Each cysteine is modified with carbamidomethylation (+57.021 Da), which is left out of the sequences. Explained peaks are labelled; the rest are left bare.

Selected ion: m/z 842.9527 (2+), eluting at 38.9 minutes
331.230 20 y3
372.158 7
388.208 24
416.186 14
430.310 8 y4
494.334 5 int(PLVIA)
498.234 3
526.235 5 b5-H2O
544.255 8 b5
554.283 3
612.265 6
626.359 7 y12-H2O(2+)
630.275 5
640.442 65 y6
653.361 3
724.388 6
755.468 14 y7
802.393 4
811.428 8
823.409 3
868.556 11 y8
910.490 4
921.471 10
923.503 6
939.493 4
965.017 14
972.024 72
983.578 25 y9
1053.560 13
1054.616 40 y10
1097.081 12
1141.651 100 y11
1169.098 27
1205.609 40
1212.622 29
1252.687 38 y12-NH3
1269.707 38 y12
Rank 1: TAGWQSADLDPLVIAK
How sure: high, 99%
Not ruled out: none found
PTMs: none
Formula: C76H121N19O24
Calculated mass: 1683.8832 Da
Bond coverage: 9 of 15
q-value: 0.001
Termini: one end was not made by the enzyme

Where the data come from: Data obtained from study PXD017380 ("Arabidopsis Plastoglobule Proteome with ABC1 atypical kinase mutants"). Sample from Arabidopsis thaliana. The sample: strain: Col-0; time: 2.5 weeks growth; medium: soil, 16 hour photoperiod. Digestion enzyme: trypsin. Data were collected on Q Exactive.